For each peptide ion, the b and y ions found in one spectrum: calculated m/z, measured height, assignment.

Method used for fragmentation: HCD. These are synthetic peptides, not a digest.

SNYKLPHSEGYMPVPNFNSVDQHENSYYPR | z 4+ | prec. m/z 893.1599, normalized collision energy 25
175.119/15 "y1" | 202.082/49 "b2" | 272.172/31 "y2" | 365.146/16 "b3" | 435.235/13 "y3"
493.241/11 "b4" | 528.759/17 "b9 2+" | 557.270/40 "b10 2+" | 606.325/34 "b5" | 638.801/69 "b11 2+"
656.294/29 "y16 3+" | 685.330/30 "y5" | 689.317/13 "y17 3+" | 704.318/97 "y11 2+" | 704.322/97 "b12 2+"
747.834/21 "y12 2+" | 752.848/30 "b13 2+" | 765.348/15 "y19 3+" | 802.382/38 "b14 2+" | 840.436/19 "b7"
850.909/15 "b15 2+" | 878.390/14 "y14 2+" | 881.408/16 "b23 3+" | 928.416/23 "y7" | 983.938/100 "y16 2+"
1065.475/18 "y8" | 1081.998/39 "y18 2+" | 1082.002/39 "b19 2+" | 1147.518/14 "y19 2+" | 1193.533/23 "y9"
1308.560/15 "y10" | 1407.629/42 "y11" | 1407.636/42 "b12" | 1486.667/16 "b26 2+" | 1494.661/18 "y12"
1603.757/23 "b14"

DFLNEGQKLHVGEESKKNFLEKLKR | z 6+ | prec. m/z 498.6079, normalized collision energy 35
175.119/100 "y1" | 208.653/12 "y3 2+" | 263.103/72 "b2" | 272.700/34 "y4 2+" | 303.214/41 "y2"
337.221/11 "y5 2+" | 376.187/3 "b3" | 392.580/10 "y9 3+" | 393.763/15 "y6 2+" | 416.298/68 "y3"
435.278/7 "y10 3+" | 464.289/58 "y11 3+" | 467.298/18 "y7 2+" | 507.303/20 "y12 3+" | 524.319/41 "y8 2+"
544.393/50 "y4" | 550.318/7 "y13 3+" | 569.325/91 "y14 3+" | 588.367/52 "y9 2+" | 602.348/50 "y15 3+"
648.034/47 "y16 3+" | 652.414/9 "y10 2+" | 673.436/55 "y5" | 685.729/19 "y17 3+" | 695.930/24 "y11 2+"
728.427/18 "y18 3+" | 760.451/17 "y12 2+" | 786.520/18 "y6" | 790.120/30 "y20 3+" | 824.973/7 "y13 2+"
833.134/8 "y21 3+" | 853.483/71 "y14 2+" | 903.018/23 "y15 2+" | 933.588/10 "y7" | 971.547/10 "y16 2+"
1028.089/6 "y17 2+" | 1047.631/13 "y8"

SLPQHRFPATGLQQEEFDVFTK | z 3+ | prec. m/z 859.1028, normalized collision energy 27
147.113/29 "y1" | 201.123/16 "b2" | 248.160/32 "y2" | 395.229/54 "y3" | 494.297/29 "y4"
517.780/8 "b9 2+" | 596.815/22 "b11 2+" | 609.324/18 "y5" | 635.801/9 "y10 2+" | 653.357/36 "b12 2+"
692.343/8 "y11 2+" | 717.386/50 "b13 2+" | 719.395/13 "b6" | 756.393/42 "y6" | 781.415/35 "b14 2+"
845.937/17 "b15 2+" | 855.423/15 "y15 2+" | 866.463/20 "b7" | 885.435/29 "y7" | 910.458/21 "b16 2+"
983.992/11 "b17 2+" | 1007.007/19 "y17 2+" | 1014.478/51 "y8" | 1034.553/9 "b9" | 1041.506/52 "b18 2+"
1075.537/36 "y18 2+" | 1091.040/26 "b19 2+" | 1135.601/9 "b10" | 1139.566/13 "y19 2+" | 1142.536/48 "y9"
1164.574/15 "b20 2+" | 1188.093/100 "y20 2+" | 1192.622/15 "b11" | 1270.595/26 "y10" | 1305.706/19 "b12"
1440.701/12 "y12" | 1612.785/8 "y14"

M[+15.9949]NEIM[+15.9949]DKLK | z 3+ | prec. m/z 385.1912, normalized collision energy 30
147.113/87 "y1" | 194.650/11 "y3 2+" | 252.163/14 "y4 2+" | 260.197/64 "y2" | 262.086/21 "b2"
325.681/100 "y5 2+" | 382.223/58 "y6 2+" | 388.292/46 "y3" | 446.744/10 "y7 2+" | 503.319/72 "y4"
650.354/67 "y5" | 763.438/17 "y6" | 892.481/3 "y7"

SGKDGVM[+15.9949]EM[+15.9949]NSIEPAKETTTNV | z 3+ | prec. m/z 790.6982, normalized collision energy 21
118.086/6 "y1" | 232.129/34 "y2" | 273.156/5 "b3" | 333.177/12 "y3" | 388.183/4 "b4"
434.225/5 "y4" | 445.204/2 "b5" | 480.753/35 "y9 2+" | 484.197/3 "b9 2+" | 535.272/2 "y5"
541.218/6 "b10 2+" | 544.273/8 "b6" | 545.275/10 "y10 2+" | 584.734/25 "b11 2+" | 601.817/2 "y11 2+"
641.276/29 "b12 2+" | 664.315/2 "y6" | 691.308/6 "b7" | 705.797/100 "b13 2+" | 754.324/2 "b14 2+"
775.872/2 "y14 2+" | 789.842/6 "b15 2+" | 792.410/4 "y7" | 820.351/3 "b8" | 840.393/3 "y15 2+"
853.890/3 "b16 2+" | 863.447/1 "y8" | 913.911/3 "y16 2+" | 918.411/4 "b17 2+" | 960.500/88 "y9"
967.386/3 "b9" | 968.935/8 "b18 2+" | 991.956/1 "y18 2+" | 1019.459/18 "b19 2+" | 1069.983/42 "b20 2+"
1081.429/4 "b10" | 1089.542/37 "y10" | 1127.004/21 "b21 2+" | 1168.461/5 "b11" | 1202.626/9 "y11"
1281.545/8 "b12" | 1289.658/2 "y12" | 1410.588/12 "b13"

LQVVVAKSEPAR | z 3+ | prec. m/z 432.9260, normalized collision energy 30
175.119/27 "y1" | 242.150/52 "b2" | 341.218/7 "b3" | 343.209/21 "y3" | 344.193/12 "y6 2+"
379.711/24 "y7 2+" | 429.246/52 "y8 2+" | 472.251/7 "y4" | 478.780/42 "y9 2+" | 528.314/100 "y10 2+"
559.283/39 "y5" | 592.343/28 "y11 2+" | 687.378/20 "y6" | 758.416/29 "y7" | 857.484/22 "y8"

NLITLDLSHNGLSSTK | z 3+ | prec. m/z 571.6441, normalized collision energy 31
147.113/7 "y1" | 228.134/43 "b2" | 248.160/6 "y2" | 335.193/6 "y3" | 341.218/20 "b3"
422.220/15 "y8 2+" | 422.225/15 "y4" | 442.266/2 "b4" | 465.736/8 "y9 2+" | 504.280/2 "b9 2+"
522.278/14 "y10 2+" | 535.309/1 "y5" | 579.791/30 "y11 2+" | 592.330/10 "y6" | 636.333/34 "y12 2+"
686.857/100 "y13 2+" | 706.373/18 "y7" | 743.399/81 "y14 2+" | 799.941/1 "y15 2+" | 843.432/19 "y8"
930.464/29 "y9" | 1043.548/11 "y10" | 1158.575/17 "y11" | 1271.659/5 "y12"

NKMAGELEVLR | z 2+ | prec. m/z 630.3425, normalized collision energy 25
175.119/6 "y1" | 243.145/49 "b2" | 288.203/3 "y2" | 374.186/44 "b3" | 387.271/5 "y3"
445.223/23 "b4" | 502.244/3 "b5" | 509.273/1 "y9 2+" | 516.314/4 "y4" | 573.321/22 "y10 2+"
629.398/12 "y5" | 631.287/6 "b6" | 744.371/3 "b7" | 758.441/5 "y6" | 815.462/43 "y7"
873.413/2 "b8" | 886.499/87 "y8" | 972.482/2 "b9" | 1017.540/100 "y9" | 1085.566/2 "b10"

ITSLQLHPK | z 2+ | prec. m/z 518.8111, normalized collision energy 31
147.113/27 "y1" | 215.139/48 "b2" | 244.166/49 "y2" | 368.229/6 "y6 2+" | 381.224/18 "y3"
411.745/19 "y7 2+" | 462.269/43 "y8 2+" | 494.309/14 "y4" | 543.314/5 "b5" | 622.367/31 "y5"
735.451/19 "y6" | 793.457/10 "b7" | 822.483/100 "y7" | 923.531/49 "y8"

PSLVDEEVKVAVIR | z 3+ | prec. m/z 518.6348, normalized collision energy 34
175.119/60 "y1" | 185.092/48 "b2" | 288.203/17 "y2" | 298.176/12 "b3" | 343.240/21 "y6 2+"
392.774/11 "y7 2+" | 458.309/49 "y4" | 512.271/14 "b5" | 521.816/19 "y9 2+" | 557.377/73 "y5"
579.330/40 "y10 2+" | 628.864/65 "y11 2+" | 685.472/24 "y6" | 728.922/100 "y13 2+" | 770.357/14 "b7"
784.540/19 "y7" | 913.583/12 "y8" | 1157.652/18 "y10"